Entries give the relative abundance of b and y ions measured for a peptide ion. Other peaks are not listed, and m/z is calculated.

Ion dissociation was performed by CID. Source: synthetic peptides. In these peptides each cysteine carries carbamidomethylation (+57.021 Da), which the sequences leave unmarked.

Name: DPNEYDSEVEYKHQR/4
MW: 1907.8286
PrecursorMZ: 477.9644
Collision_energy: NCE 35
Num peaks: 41
147.417 5 y3^3+
152.092 1 y2^2+
175.119 32 y1
190.115 1 y4^3+
213.087 52 b2
220.622 54 y3^2+
284.669 25 y4^2+
287.484 58 y6^3+
303.178 80 y2
320.507 567 y7^3+
327.130 26 b3
363.521 29 y8^3+
366.201 477 y5^2+
392.532 579 y9^3+
430.722 718 y6^2+
430.874 718 y10^3+
440.236 433 y3
456.173 346 b4
480.257 21 y7^2+
485.228 121 y11^3+
528.243 16 y12^3+
536.227 107 b13^3+
544.778 376 y8^2+
566.257 242 y13^3+
568.331 74 y4
588.294 999 y9^2+
598.608 80 y14^3+
619.236 200 b5
645.807 488 y10^2+
727.339 149 y11^2+
731.395 101 y5
734.263 337 b6
735.307 120 b12^2+
791.860 11 y12^2+
821.295 103 b7
860.437 10 y6
867.866 1 b14^2+
897.408 3 y14^2+
950.337 141 b8
1049.406 10 b9
1341.512 1 b11

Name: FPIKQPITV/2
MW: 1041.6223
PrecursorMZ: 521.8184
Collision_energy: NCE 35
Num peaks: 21
219.134 507 y2
245.128 144 b2
307.687 3 b5^2+
332.218 11 y3
343.216 2 y6^2+
356.213 52 b6^2+
358.213 106 b3
399.758 68 y7^2+
412.755 242 b7^2+
429.271 201 y4
448.284 919 y8^2+
463.279 953 b8^2+
486.307 79 b4
557.329 59 y5
614.366 162 b5
685.424 266 y6
711.419 15 b6
798.508 421 y7
824.503 999 b7
895.561 37 y8
925.551 88 b8

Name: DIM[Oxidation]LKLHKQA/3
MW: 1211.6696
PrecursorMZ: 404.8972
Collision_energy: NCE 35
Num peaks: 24
218.114 21 y2
229.118 94 b2
242.137 26 y4^2+
298.679 21 y5^2+
309.170 5 b5^2+
346.208 55 y3
362.727 48 y6^2+
365.712 12 b6^2+
376.154 63 b3
419.269 159 y7^2+
434.241 7 b7^2+
483.267 73 y4
489.238 12 b4
492.787 999 y8^2+
498.289 33 b8^2+
549.329 33 y9^2+
562.318 47 b9^2+
596.352 24 y5
617.333 8 b5
724.446 7 y6
730.417 5 b6
837.531 1 y7
867.476 1 b7
995.571 1 b8

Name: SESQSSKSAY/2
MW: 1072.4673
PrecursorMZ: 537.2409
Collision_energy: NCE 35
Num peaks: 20
182.081 470 y1
217.082 191 b2
253.118 30 y2
304.114 81 b3
340.150 86 y3
367.669 12 b7^2+
411.185 49 b8^2+
429.204 303 y8^2+
432.173 160 b4
446.704 228 b9^2+
468.245 62 y4
519.205 764 b5
555.277 135 y5
606.237 82 b6
642.309 245 y6
734.332 180 b7
770.368 94 y7
821.364 135 b8
857.400 389 y8
892.401 999 b9

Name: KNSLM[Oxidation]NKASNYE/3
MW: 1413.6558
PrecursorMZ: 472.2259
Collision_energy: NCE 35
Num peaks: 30
148.060 120 y1
222.134 2 b4^2+
243.145 4 b2
295.652 40 b5^2+
311.124 58 y2
330.177 2 b3
352.673 5 b6^2+
356.169 4 y6^2+
413.190 4 y7^2+
416.721 71 b7^2+
425.167 18 y3
443.261 26 b4
452.239 74 b8^2+
486.708 5 y8^2+
495.755 70 b9^2+
512.199 7 y4
543.250 7 y9^2+
552.777 212 b10^2+
583.236 35 y5
586.766 4 y10^2+
590.297 12 b5
634.309 999 b11^2+
643.788 34 y11^2+
704.340 10 b6
711.331 1 y6
825.374 12 y7
832.435 1 b7
903.472 1 b8
972.409 1 y8
990.504 1 b9

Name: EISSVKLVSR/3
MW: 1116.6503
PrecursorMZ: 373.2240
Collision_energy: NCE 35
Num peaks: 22
175.119 52 y1
181.113 55 y3^2+
237.655 106 y4^2+
243.134 19 b2
262.151 364 y2
301.703 666 y5^2+
322.684 2 b6^2+
330.166 12 b3
351.237 292 y6^2+
361.219 999 y3
379.226 1 b7^2+
394.753 433 y7^2+
417.198 2 b4
438.269 421 y8^2+
472.277 6 b9^2+
474.303 115 y4
494.811 8 y9^2+
516.266 7 b5
602.398 2 y5
644.361 1 b6
701.467 1 y6
875.531 2 y8

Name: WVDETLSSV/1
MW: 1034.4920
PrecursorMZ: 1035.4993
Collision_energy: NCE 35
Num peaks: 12
292.150 4 y3
401.182 134 b3
405.234 6 y4
506.282 92 y5
530.225 202 b4
631.272 191 b5
635.325 58 y6
744.356 999 b6
750.352 151 y7
831.388 536 b7
849.420 13 y8
918.420 677 b8

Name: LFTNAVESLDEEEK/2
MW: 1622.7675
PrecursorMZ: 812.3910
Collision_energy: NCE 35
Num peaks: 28
261.160 32 b2
276.155 18 y2
362.207 39 b3
405.198 40 y3
476.250 15 b4
534.241 104 y4
539.251 1 y9^2+
547.287 156 b5
574.770 2 y10^2+
646.356 233 b6
649.268 280 y5
682.315 184 y12^2+
755.849 50 y13^2+
762.352 151 y6
775.398 149 b7
849.384 634 y7
862.430 42 b8
975.515 74 b9
978.426 999 y8
1077.495 703 y9
1090.542 72 b10
1148.532 165 y10
1219.584 54 b11
1262.575 144 y11
1348.627 46 b12
1363.622 245 y12
1477.669 64 b13
1510.691 3 y13

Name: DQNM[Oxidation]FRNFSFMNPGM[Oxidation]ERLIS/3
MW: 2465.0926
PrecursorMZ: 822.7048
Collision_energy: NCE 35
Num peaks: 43
244.093 14 b2
309.184 3 y5^2+
332.218 19 y3
358.136 15 b3
411.213 15 y7^2+
459.739 263 y8^2+
488.319 45 y4
505.171 15 b4
516.761 68 y9^2+
535.230 27 b8^2+
578.746 38 b9^2+
582.281 41 y10^2+
617.362 67 y5
652.240 209 b5
652.280 209 b10^2+
655.815 70 y11^2+
699.331 55 y12^2+
717.800 278 b11^2+
764.397 97 y6
772.865 174 y13^2+
774.822 415 b12^2+
808.341 137 b6
907.937 34 y15^2+
918.471 557 y8
922.384 39 b7
925.376 104 b15^2+
981.472 59 y16^2+
989.898 102 b16^2+
1032.514 236 y9
1067.948 197 b17^2+
1069.452 152 b8
1112.011 57 y18^2+
1124.490 999 b18^2+
1156.484 50 b9
1163.555 43 y10
1176.040 18 y19^2+
1181.032 38 b19^2+
1303.552 50 b10
1310.623 20 y11
1397.655 9 y12
1434.593 55 b11
1548.636 73 b12
1849.745 1 b15

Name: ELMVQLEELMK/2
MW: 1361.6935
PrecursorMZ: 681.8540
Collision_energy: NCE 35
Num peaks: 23
243.134 98 b2
278.153 77 y2
325.165 4 y5^2+
374.174 108 b3
391.237 77 y3
445.736 49 y7^2+
473.243 89 b4
495.270 56 y8^2+
520.280 233 y4
560.791 120 y9^2+
601.301 65 b5
617.333 29 y10^2+
649.323 449 y5
714.385 71 b6
762.407 527 y6
843.428 61 b7
890.465 999 y7
972.471 58 b8
989.534 365 y8
1085.555 67 b9
1120.574 219 y9
1216.595 119 b10
1233.658 5 y10

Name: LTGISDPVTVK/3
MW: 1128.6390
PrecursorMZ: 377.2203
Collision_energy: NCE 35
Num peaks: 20
147.113 29 y1
174.118 7 y3^2+
215.139 166 b2
246.181 6 y2
272.160 225 b3
272.179 225 y5^2+
329.692 11 y6^2+
347.229 27 y3
373.208 1 y7^2+
385.245 24 b4
429.750 30 y8^2+
446.297 11 y4
458.261 999 y9^2+
508.785 599 y10^2+
543.350 87 y5
587.304 42 b6
684.356 2 b7
745.409 51 y7
783.425 1 b8
915.515 1 y9

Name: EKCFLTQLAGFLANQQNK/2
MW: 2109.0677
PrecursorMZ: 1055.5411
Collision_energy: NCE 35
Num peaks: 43
389.214 33 y3
418.175 23 b3
510.267 5 y9^2+
517.273 44 y4
546.281 6 b9^2+
565.244 40 b4
602.328 2 y11^2+
631.316 219 y5
648.326 14 b11^2+
666.357 13 y12^2+
678.328 52 b5
702.353 323 y6
740.387 5 b13^2+
773.423 9 y14^2+
779.376 46 b6
797.408 24 b14^2+
815.437 359 y7
846.957 8 y15^2+
861.438 28 b15^2+
907.434 110 b7
925.467 53 b16^2+
962.505 265 y8
982.488 113 b17^2+
991.020 231 y17^2+
1019.527 999 y9
1020.518 338 b8
1090.564 738 y10
1091.555 306 b9
1148.577 65 b10
1203.648 449 y11
1295.645 206 b11
1331.707 268 y12
1408.729 195 b12
1432.754 484 y13
1479.766 145 b13
1545.838 169 y14
1593.809 62 b14
1692.907 128 y15
1721.868 57 b15
1849.927 42 b16
1852.937 42 y16
1963.969 18 b17
1981.032 2 y17